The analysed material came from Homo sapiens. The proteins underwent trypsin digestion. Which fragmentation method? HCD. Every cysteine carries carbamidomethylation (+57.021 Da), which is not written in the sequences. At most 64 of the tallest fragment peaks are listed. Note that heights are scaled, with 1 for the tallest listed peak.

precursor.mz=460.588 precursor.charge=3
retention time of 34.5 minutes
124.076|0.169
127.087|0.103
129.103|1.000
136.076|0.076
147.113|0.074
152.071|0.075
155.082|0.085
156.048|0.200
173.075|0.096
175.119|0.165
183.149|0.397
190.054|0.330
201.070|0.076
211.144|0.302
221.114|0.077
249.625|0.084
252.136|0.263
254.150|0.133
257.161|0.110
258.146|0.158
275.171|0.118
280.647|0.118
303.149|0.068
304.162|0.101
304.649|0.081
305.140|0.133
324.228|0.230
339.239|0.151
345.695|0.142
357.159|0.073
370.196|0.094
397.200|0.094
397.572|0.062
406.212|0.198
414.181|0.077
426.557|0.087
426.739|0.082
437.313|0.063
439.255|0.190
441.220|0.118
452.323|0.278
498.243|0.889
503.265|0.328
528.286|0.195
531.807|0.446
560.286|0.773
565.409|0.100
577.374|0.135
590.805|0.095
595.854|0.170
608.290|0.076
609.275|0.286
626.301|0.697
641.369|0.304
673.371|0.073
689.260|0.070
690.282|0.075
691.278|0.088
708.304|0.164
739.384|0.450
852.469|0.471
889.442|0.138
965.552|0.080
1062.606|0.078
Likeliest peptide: (ac)-M(ox)KPILLQGHER (99%)
Modified residues: acetylation on the N-terminus and oxidation on M1 | Elemental formula: C60H102N18O17S | Calculated monoisotopic mass: 1378.7391 Da | From protein: Eukaryotic translation initiation factor 3 subunit I (EIF3I, Q13347) | Protein positions: 1-11 | Species: Homo sapiens | Observed mass: 1378.742 Da | Order taken from the database: none
Ions assigned: y1 175.119, internal-PI-CO 183.149, b1 190.054, internal-PI 211.144, y3 2+ 221.114, y4 2+ 249.625, b2-CH4SO 254.150, y2 304.162, y5-H2O 2+ 304.649, y5-NH3 2+ 305.140, internal-PIL 324.228, internal-KPI 339.239, y6 2+ 370.196, y10 3+ 397.572, y7 2+ 426.739, internal-PILL 437.313, precursor-CH4SO 3+ 439.255, y3 441.220, internal-KPIL 452.323, y4 498.243, b4 528.286, y9 2+ 531.807, b5-CH4SO 577.374, y10 2+ 595.854, y5-H2O 608.290, y5-NH3 609.275, y5 626.301, b5 641.369, y6 739.384, y7 852.469, y8 965.552, y9 1062.606